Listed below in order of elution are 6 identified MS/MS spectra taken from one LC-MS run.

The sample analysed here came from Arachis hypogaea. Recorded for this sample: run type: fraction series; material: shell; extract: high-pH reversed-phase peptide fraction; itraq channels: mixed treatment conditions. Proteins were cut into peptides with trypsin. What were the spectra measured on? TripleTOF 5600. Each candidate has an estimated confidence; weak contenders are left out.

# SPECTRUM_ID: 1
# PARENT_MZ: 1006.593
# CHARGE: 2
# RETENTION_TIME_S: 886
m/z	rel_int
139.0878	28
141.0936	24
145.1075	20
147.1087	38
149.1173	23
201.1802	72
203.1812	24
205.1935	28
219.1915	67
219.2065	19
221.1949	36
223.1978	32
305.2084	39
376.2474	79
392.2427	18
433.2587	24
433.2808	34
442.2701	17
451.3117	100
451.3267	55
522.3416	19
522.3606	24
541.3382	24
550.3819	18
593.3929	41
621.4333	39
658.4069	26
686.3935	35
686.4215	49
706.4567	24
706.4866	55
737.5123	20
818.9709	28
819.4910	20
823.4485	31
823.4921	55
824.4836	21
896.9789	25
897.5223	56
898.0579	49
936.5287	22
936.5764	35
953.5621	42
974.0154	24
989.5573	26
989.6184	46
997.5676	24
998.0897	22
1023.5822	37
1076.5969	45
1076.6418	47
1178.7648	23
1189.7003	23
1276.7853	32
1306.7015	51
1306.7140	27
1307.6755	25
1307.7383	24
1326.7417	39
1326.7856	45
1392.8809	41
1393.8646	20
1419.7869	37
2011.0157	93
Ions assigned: y1 = 451.3117; y2 = 522.3606; y3 = 593.3929; y4 = 706.4866; y8 = 1076.6418; y9 = 1189.7003; y10 = 1326.7856; y14++ = 818.9709; b1 = 376.2474; b5 = 686.4215; b8 = 1023.5822; b11 = 1306.7015; b12 = 1419.7869; precursor-H2O++ = 997.5676; precursor-NH3++ = 998.0897
Assignment: (itraq8)-AGPGVHLSPADIAAK(itraq8)
Confidence: 0.99

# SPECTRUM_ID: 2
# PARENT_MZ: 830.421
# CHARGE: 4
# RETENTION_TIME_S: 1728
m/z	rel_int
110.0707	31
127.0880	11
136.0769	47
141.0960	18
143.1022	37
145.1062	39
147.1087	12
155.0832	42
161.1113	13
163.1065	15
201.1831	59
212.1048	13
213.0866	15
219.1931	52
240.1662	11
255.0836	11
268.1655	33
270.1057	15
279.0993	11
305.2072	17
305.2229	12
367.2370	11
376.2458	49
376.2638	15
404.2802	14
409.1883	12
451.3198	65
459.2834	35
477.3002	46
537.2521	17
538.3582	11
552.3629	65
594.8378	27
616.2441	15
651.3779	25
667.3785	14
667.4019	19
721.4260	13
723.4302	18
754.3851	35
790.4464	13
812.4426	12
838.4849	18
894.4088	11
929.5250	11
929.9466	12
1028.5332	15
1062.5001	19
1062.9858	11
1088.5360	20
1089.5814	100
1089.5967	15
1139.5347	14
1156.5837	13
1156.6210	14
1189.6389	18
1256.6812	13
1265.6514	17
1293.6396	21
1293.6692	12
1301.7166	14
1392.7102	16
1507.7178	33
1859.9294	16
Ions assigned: y1 = 451.3198; y2 = 552.3629; y3 = 667.4019; y5 = 929.5250; b1 = 376.2458; b2 = 477.3002; b4 = 721.4260; b7 = 1028.5332; b9 = 1156.5837; b10 = 1293.6396; b11 = 1392.7102; b12++ = 754.3851; y4-H2O = 812.4426; b2-H2O = 459.2834; b5-H2O = 790.4464; b16-H2O++ = 929.9466; a10 = 1265.6514; PGL internal = 268.1655; DPG internal = 270.1057; imm H = 110.0707; imm Y = 136.0769
Assignment: (itraq8)-ATPFSYGAGHVDPNSAMDPGLVYDTK(itraq8)
Confidence: 0.90

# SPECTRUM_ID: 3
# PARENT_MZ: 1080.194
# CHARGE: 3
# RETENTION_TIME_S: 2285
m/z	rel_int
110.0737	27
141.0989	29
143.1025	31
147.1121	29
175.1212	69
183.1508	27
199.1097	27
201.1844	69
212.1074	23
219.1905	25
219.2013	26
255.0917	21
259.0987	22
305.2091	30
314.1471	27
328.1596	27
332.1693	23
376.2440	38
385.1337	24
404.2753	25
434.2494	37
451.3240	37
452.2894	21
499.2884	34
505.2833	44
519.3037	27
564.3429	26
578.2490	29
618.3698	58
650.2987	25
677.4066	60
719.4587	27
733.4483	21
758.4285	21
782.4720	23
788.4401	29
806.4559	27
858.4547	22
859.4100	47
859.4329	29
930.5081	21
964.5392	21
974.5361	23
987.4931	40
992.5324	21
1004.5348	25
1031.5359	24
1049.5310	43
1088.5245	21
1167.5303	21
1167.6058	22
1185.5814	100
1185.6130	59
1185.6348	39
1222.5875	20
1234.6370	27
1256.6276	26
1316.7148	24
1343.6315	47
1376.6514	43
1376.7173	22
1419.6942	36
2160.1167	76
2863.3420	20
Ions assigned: y1 = 175.1212; y6 = 578.2490; y9 = 859.4329; y11 = 987.4931; y12 = 1088.5245; y13 = 1185.5814; y14 = 1256.6276; y15 = 1343.6315; b1 = 434.2494; b2 = 505.2833; b3 = 618.3698; b5 = 806.4559; b6 = 992.5324; b7 = 1049.5310; b10 = 1376.6514; b5-H2O = 788.4401; b6-H2O = 974.5361; b7-H2O = 1031.5359; a6 = 964.5392; GPDD internal = 385.1337; whole tag = 305.2091
Assignment: (itraq8)-EALTSWGPDDPFSSTSAPTGAPLASGSGDR
Confidence: 0.90

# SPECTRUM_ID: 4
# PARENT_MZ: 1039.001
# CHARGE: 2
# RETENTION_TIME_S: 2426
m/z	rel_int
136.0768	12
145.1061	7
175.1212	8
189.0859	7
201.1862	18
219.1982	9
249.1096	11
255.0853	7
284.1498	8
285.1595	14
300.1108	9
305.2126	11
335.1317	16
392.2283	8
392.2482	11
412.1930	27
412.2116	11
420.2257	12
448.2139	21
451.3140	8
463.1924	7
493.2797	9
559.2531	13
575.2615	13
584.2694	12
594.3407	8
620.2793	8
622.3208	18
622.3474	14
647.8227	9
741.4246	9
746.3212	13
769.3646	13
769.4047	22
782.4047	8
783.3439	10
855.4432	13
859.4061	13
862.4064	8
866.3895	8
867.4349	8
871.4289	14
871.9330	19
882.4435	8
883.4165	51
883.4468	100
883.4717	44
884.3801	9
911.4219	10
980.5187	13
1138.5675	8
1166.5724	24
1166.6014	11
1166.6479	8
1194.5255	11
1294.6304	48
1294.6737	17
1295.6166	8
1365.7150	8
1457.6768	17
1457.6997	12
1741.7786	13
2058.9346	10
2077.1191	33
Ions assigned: y2 = 249.1096; y6 = 620.2793; y7 = 783.3439; y8 = 911.4219; y10 = 1194.5255; b1 = 392.2482; b4 = 769.4047; b5 = 883.4468; b7 = 1166.5724; b8 = 1294.6304; b9 = 1457.6997; a3 = 594.3407; QYGN internal = 463.1924; PWQY internal = 575.2615; PWQYGN internal = 746.3212; imm Y = 136.0768; whole tag = 305.2126
Assignment: (itraq8)-STEFNPWQYGNLSTE
Confidence: 0.99

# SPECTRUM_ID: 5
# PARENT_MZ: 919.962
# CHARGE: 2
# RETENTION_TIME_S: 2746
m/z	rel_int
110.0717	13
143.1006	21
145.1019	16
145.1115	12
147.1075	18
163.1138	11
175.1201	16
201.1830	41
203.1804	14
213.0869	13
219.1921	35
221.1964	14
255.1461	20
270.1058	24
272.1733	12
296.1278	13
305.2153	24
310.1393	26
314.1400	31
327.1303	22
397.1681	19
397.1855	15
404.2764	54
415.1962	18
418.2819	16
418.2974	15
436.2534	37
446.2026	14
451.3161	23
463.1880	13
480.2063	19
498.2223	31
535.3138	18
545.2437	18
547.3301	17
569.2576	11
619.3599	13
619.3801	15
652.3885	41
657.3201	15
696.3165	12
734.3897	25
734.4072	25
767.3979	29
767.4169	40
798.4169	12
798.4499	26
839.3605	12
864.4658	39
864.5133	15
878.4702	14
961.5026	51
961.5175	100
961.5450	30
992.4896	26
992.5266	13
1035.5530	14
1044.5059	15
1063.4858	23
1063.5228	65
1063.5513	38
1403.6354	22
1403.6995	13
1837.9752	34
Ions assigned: y1 = 175.1201; y2 = 272.1733; y7 = 798.4499; y9 = 1044.5059; b1 = 436.2534; y2-NH3 = 255.1461; y6-NH3 = 652.3885; whole tag = 305.2153
Assignment: (itraq8)-MMEVMDENLGLPR
Confidence: 0.90

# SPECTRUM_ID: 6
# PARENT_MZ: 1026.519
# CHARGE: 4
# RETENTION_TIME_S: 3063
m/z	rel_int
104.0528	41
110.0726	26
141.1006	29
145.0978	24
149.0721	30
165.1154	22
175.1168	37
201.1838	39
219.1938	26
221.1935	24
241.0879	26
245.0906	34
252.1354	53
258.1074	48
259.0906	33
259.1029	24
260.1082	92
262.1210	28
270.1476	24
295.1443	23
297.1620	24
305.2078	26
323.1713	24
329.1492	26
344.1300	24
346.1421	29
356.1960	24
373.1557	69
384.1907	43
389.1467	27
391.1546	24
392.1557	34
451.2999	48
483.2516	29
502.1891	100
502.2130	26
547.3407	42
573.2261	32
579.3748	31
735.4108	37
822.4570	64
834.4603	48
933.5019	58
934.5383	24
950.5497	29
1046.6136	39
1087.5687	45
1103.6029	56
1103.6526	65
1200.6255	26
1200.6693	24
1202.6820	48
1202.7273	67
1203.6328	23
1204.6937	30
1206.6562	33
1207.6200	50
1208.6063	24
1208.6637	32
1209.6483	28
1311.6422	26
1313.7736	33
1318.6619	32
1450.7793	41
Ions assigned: y1 = 175.1168; y6 = 735.4108; y7 = 822.4570; y9 = 1087.5687; y10 = 1200.6693; y12 = 1450.7793; b2 = 245.0906; b3 = 373.1557; b4 = 502.1891; b5 = 573.2261; y2-NH3 = 295.1443; y8-NH3 = 933.5019; MQE internal = 389.1467; PSAQV internal = 483.2516; imm M = 104.0528; imm H = 110.0726
Assignment: (ac)-AMQEASPATAPSAQVVGNAFVEQYYHILHQSPNLVHR
Confidence: 0.90